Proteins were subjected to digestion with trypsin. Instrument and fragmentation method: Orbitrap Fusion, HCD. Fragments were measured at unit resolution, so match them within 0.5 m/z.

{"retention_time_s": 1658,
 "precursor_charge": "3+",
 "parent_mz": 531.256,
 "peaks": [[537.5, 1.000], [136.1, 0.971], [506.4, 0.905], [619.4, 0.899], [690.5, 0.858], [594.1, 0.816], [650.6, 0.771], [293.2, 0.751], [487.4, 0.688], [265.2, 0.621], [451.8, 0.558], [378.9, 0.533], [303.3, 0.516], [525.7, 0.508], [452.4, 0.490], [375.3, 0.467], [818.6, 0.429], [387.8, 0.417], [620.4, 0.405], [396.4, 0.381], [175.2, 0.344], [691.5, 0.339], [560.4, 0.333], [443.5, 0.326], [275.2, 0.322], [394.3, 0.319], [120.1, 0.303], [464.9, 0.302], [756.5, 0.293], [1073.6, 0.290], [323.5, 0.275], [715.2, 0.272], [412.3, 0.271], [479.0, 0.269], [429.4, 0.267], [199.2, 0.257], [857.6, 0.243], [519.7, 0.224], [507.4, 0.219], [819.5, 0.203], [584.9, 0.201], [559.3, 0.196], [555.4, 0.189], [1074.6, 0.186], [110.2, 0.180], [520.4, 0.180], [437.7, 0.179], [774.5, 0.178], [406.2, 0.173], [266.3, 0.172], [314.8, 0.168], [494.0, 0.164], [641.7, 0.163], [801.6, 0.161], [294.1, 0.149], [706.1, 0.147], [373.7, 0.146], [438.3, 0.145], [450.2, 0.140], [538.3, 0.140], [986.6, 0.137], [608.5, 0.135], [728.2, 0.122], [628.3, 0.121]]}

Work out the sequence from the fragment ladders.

The precursor sits at m/z 531.256 with charge 3+, so the neutral mass is 1590.746 Da.

y-ion series, C-terminus onward, starting at 19.018 (water plus a proton):
y1 175.2: +156.2 = R
y3 375.3: +200.1 = a gap that may be A + E, or C + P, or L/I + S, or T + V (this step gives no order)
y4 506.4: +131.1 = M
y5 619.4: +113.0 = L/I
y6 690.5: +71.1 = A
y7 818.6: +128.1 = K/Q
MH+ exceeds the last y ion by 773.2, corresponding to residues not identified by this step

b series | from N-terminus | start H+ (1.007):
b2 275.2: +274.2 = a mass that would fit H + H
b3 412.3: +137.1 = H
b4 559.3: +147.0 = F
b6 774.5: +215.2 = a gap that may be K/Q + S, or N + T (this step gives no order)

Sequence with mass gaps: [274.2]HF[215.2](K/Q)ALM[200.1]R. L = Leu or Ile.

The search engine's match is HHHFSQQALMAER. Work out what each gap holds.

HH accounts for the 274.2 gap (calc. 274.118).
SQ accounts for the 215.2 gap (calc. 215.091).
AE accounts for the 200.1 gap (calc. 200.080).
Peptide mass: 1590.747 Da (calculated).

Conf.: 99%
Assigned peaks: 506.4 y4; 619.4 y5; 690.5 y6; 487.4 b8^2; 451.8 b7^2; 378.9 b6-H2O^2; 525.7 p-H2O^3; 375.3 y3; 818.6 y7; 387.8 b6^2; 620.4 y5 13C; 175.2 y1; 691.5 y6 13C; 275.2 b2; 394.3 b3-H2O; 120.1 immonium F; 412.3 b3; 507.4 y4 13C; 819.5 y7 13C; 559.3 b4; 110.2 immonium H; 774.5 b6; 728.2 y12^2; 628.3 b5-H2O